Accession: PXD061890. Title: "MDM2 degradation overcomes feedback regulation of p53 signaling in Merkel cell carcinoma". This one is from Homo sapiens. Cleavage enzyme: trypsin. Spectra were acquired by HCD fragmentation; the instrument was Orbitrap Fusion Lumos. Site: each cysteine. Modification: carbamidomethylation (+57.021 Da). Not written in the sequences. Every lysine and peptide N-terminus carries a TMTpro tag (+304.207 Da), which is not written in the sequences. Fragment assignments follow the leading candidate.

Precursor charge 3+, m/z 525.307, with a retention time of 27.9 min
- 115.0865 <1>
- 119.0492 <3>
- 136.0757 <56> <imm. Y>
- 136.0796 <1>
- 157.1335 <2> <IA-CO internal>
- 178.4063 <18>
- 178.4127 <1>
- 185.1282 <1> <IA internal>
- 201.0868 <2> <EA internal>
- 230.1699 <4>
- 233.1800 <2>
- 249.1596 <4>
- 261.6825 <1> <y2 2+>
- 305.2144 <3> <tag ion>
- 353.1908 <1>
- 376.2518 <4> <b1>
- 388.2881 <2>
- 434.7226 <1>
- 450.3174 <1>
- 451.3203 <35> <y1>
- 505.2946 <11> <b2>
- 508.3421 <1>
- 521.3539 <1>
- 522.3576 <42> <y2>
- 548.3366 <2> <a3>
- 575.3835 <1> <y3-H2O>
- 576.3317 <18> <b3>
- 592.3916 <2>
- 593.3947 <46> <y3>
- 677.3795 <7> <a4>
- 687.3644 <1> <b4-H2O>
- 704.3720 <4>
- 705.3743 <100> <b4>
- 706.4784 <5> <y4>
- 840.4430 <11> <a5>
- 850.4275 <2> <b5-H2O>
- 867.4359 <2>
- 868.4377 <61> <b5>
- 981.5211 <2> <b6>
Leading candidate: AEAEYIAAK [almost certain, 99%]
PTMs: only the fixed ones
Share of listed intensity explained: 89%
Backbone bonds with an ion: 8 of 8
Protein match: RAB6-interacting golgin (GORAB, Q5T7V8)
Protein positions: 227-235
Protein's organism: Homo sapiens
Stretches of unproven order: none